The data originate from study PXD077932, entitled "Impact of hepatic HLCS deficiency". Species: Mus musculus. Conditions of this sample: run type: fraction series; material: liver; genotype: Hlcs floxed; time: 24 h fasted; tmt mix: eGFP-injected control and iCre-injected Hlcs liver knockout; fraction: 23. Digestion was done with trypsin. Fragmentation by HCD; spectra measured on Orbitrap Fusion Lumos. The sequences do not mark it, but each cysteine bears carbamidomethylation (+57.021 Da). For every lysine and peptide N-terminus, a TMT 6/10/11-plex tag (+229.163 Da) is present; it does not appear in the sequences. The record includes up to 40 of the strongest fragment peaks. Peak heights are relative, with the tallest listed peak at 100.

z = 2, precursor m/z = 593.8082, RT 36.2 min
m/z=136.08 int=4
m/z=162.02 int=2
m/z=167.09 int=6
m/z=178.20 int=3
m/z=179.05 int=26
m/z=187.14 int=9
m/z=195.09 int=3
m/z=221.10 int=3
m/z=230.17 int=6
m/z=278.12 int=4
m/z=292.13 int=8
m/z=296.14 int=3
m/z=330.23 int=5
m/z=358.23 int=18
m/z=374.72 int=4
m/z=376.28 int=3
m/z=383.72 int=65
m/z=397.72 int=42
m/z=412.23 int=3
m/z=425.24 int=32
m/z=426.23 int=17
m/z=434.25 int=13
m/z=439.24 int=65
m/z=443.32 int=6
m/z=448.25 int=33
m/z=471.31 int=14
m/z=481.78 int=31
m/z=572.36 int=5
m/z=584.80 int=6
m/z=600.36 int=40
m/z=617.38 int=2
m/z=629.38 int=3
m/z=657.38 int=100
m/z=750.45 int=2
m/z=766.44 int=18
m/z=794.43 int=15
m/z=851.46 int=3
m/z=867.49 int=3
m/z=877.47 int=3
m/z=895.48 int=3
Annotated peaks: 179.05 [y1 +C], 292.13 [y2 +I], 358.23 [b1 +Q], 471.31 [b2 +I], 600.36 [b3 +E], 657.38 [b4 +G], 794.43 [b5 +H], 397.72 [b5^2+], 895.48 [b6 +T], 448.25 [b6^2+], 877.47 [b6-18], 439.24 [b6-18^2+], 330.23 [a1], 443.32 [a2], 572.36 [a3], 629.38 [a4], 766.44 [a5], 867.49 [a6], 584.80 [prec-18^2+], 167.09 [internal-GH-28], 195.09 [internal-GH], 278.12 [internal-GHT-18], 296.14 [internal-GHT], 230.17 [intact tag]
Candidate peptides:
1) QIEGHTIC (99%)
Modifications: only the fixed ones
Formula: C47[13C]4H84N13[15N]O16S
Theoretical neutral mass: 1185.6015 Da
Error: +0.3 ppm
Cleavages seen: 7 of 7
Measured neutral mass: 1185.602 Da
Residues whose order the peaks leave open: none